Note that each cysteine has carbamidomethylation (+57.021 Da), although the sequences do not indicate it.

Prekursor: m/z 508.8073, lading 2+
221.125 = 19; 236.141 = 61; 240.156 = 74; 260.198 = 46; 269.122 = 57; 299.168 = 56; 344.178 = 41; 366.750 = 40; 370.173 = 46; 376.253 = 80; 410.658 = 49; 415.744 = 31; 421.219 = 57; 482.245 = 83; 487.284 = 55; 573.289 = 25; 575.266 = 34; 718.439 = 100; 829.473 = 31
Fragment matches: y3 +KTK at 376.253 | y6 +TIQ at 718.439 | b3 +LGQ at 299.168 | y4-NH3 at 487.284 | y7-NH3 at 829.473
Best match: LGQTIQKTK, 85%
Molecular formula: C44H81N13O14; Theoretical neutral mass: 1015.6026 Da; Precursor error: -2.5 ppm; Share of listed intensity explained: 33%; Bonds covered: 2 of 8; Residues whose order the peaks leave open: L1-Q3, T4-Q6, K7-K9

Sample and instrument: The specimen is from Caulobacter vibrioides NA1000. The protease used was trypsin. Instrument used: timsTOF Pro.